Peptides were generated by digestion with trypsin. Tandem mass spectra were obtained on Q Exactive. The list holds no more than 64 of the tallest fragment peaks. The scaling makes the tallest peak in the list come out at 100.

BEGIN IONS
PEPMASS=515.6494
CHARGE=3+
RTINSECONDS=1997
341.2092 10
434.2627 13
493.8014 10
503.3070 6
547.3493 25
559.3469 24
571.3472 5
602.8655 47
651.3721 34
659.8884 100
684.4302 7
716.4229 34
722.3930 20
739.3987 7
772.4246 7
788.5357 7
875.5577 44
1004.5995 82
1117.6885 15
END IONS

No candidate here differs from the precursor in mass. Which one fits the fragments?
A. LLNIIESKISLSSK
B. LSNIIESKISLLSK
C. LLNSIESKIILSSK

Answer C: LLNSIESKIILSSK. The b and y ions that match come to 4 for A, 7 for B and 10 for C.

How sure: 99%
Explained peaks: 434.2627 -> y4 | 493.8014 -> y9-H2O^2 | 547.3493 -> y5 | 559.3469 -> y10^2 | 602.8655 -> y11^2 | 651.3721 -> y12-NH3^2 | 659.8884 -> y12^2 | 716.4229 -> y13^2 | 739.3987 -> b7-H2O | 788.5357 -> y7 | 875.5577 -> y8 | 1004.5995 -> y9 | 1117.6885 -> y10